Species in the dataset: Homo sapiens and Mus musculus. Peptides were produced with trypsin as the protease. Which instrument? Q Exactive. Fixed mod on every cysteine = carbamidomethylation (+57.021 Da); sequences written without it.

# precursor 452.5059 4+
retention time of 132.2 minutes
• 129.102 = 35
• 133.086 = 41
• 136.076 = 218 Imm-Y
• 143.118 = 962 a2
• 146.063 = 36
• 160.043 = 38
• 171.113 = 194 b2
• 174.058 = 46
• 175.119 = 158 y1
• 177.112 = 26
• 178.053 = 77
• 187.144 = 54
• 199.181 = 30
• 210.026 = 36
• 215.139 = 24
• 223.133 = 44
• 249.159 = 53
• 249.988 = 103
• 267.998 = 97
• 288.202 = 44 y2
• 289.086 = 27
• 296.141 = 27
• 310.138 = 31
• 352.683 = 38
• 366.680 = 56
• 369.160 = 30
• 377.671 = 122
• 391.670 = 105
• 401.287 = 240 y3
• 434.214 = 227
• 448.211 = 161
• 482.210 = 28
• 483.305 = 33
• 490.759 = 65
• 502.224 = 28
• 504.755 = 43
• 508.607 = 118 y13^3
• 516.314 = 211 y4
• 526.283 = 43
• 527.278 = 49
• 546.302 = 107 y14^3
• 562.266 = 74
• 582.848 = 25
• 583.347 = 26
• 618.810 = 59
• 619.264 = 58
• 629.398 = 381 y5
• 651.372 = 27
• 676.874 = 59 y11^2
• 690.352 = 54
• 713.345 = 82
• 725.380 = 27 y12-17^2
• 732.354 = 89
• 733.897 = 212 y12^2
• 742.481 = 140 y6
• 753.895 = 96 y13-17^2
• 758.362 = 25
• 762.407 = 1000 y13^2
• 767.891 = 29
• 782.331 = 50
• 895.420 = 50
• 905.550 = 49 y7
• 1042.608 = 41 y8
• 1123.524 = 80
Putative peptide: GIIGND[Dehydrated]GRHYILDLLR, probability 85%; alternatively something else, probability 15%
Molecular formula: C81H131N25O22 | Theoretical neutral mass: 1805.9901 Da | Mass error: +2.5 ppm | Intensity explained: 62% | Bonds covered: 12 of 15 | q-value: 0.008